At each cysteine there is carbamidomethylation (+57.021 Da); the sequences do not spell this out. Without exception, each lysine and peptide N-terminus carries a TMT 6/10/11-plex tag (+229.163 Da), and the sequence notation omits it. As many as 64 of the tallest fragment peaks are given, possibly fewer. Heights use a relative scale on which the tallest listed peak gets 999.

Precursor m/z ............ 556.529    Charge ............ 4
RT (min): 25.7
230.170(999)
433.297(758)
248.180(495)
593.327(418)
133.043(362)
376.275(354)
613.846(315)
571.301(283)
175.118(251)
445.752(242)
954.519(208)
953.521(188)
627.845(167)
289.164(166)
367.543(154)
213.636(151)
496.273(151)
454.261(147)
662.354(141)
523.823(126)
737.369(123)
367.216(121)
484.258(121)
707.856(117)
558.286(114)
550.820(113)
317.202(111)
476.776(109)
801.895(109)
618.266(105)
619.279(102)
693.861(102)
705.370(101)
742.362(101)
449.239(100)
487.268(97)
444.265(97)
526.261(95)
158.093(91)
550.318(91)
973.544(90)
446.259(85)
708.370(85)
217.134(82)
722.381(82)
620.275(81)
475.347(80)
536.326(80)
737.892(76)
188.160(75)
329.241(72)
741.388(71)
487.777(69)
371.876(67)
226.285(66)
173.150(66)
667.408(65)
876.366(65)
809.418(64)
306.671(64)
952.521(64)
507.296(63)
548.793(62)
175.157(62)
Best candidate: SHTGERPFLCSECGK [99%]
Chemical formula: C88[13C]8H153N25[15N]2O29S2
Matched intensity: 40%
Cleavages seen: 10 of 14
Source protein: Zinc finger protein 668 (ZNF668, Q96K58)
Residues: 217-231
Protein's organism: Homo sapiens
Precursor neutral mass: 2222.087 Da
Order taken from the database: T3-G4, E5-R6, P7-F8, S11-E12
Fragment matches: immonium C(cam) = 133.043, cleaved tag = 230.170, b4++ = 306.671, b1+ = 317.202, y1+ = 376.275, y2+ = 433.297, b6++ = 449.239, b2+ = 454.261, b8++ = 571.301, y3+ = 593.327, b9++ = 627.845, b10++ = 707.856, b11-H2O++ = 742.362

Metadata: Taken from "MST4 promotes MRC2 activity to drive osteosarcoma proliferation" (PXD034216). Source species: Homo sapiens. Cleaved with trypsin. Spectra were acquired by HCD fragmentation; the instrument was Orbitrap Fusion.